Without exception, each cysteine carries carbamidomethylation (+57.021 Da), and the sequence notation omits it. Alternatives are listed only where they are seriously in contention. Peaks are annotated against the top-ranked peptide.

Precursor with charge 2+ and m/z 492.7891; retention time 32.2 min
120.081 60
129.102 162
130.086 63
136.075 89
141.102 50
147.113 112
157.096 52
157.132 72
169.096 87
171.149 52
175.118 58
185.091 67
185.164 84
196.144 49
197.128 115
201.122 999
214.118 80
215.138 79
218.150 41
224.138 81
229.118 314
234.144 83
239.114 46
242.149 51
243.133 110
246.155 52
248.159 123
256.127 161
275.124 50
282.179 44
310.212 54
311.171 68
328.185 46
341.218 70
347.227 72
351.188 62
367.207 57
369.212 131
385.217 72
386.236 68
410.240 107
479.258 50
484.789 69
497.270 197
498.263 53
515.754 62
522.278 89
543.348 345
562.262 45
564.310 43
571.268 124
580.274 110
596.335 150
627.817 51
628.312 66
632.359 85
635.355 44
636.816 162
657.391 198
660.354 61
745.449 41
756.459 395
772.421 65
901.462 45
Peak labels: y1 +K = 147.113 | y2 +S = 234.144 | y3 +I = 347.227 | y5 +PV = 543.348 | y6 +N = 657.391 | y7 +V = 756.459 | b2 +DI = 229.118 | b3 +V = 328.185 | y1-H2O = 129.102 | y1-NH3 = 130.086 | y4-NH3^2 = 215.138 | a2 = 201.122 | int. PVI = 310.212 | int. VNP = 311.171 | int. VNPV = 410.240
Assignment: DIVNPVISK (99%)
Precursor error: -1.5 ppm
Explained intensity: 45%
Cleavages seen: 6 of 8
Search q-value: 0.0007
Protein: E3 SUMO-protein ligase NSE2 (CELE_ZK1248.11, Q23420)
Protein's organism: Caenorhabditis elegans
Order taken from the database: D1-I2, P5-V6

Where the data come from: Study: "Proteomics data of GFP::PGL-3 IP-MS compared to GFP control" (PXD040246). The analysed material came from Caenorhabditis elegans. Sample details: material: embryos; treatment: heat stress (26 °C); extract: GFP-Trap immunoprecipitation. Digestion of the proteins employed trypsin. Run on Orbitrap Exploris 480, fragmented with HCD.